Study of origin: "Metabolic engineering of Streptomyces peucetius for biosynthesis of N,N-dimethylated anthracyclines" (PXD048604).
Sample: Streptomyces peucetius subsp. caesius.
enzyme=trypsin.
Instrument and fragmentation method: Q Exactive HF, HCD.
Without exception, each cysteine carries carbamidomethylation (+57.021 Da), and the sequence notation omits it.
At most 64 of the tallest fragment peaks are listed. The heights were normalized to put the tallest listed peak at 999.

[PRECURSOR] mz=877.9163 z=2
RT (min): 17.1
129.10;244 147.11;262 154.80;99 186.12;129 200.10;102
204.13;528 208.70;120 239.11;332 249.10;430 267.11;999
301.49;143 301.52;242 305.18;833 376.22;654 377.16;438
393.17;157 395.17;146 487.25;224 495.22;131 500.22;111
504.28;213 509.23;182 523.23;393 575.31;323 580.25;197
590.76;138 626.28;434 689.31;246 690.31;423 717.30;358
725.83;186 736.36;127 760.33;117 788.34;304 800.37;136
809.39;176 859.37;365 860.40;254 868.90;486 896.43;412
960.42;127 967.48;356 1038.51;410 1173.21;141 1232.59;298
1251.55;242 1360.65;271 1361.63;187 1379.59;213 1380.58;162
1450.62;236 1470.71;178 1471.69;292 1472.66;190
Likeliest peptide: HEQGAGHAATGYAQATGK (confidence 0.99)
Molecular formula: C73H111N25O26
Share of listed intensity explained: 87%
Bonds covered: 16 of 17
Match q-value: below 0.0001
Measured neutral mass: 1753.818 Da
Fragment annotation: y1-H2O (129.10); y1 (147.11); y2-H2O (186.12); y2 (204.13); a2 (239.11); b2-H2O (249.10); b2 (267.11); y3 (305.18); y4 (376.22); b3-H2O (377.16); internal ATGY (393.17); b3 (395.17); y5-NH3 (487.25); b11-H2O^2 (500.22); y5 (504.28); b11^2 (509.23); b5 (523.23); y6 (575.31); b6 (580.25); b12^2 (590.76); b13^2 (626.28); a7 (689.31); b14^2 (690.31); b7 (717.30); b15^2 (725.83); y16-NH3^2 (736.36); b8 (788.34); y17-H2O^2 (800.37); y17^2 (809.39); b9 (859.37); p-H2O^2 (868.90); y9 (896.43); b10 (960.42); y10 (967.48); y11 (1038.51); y13 (1232.59); b13 (1251.55); y15 (1360.65); b14 (1379.59); b15 (1450.62); y16-H2O (1470.71); y16-NH3 (1471.69)